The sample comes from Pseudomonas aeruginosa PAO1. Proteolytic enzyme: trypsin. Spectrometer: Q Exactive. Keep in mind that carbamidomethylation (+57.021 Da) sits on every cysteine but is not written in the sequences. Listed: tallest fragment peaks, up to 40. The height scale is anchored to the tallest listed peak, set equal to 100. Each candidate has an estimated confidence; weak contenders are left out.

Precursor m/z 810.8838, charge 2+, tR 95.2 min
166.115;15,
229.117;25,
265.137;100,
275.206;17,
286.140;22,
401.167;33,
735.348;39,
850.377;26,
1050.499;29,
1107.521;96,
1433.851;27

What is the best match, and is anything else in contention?
GDLDLGSLDSEEDKK (0.99)

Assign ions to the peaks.
mz,ion
275.206,y2
735.348,y6
850.377,y7
1050.499,y9
1107.521,y10
286.140,b3
401.167,b4
229.117,int(DL)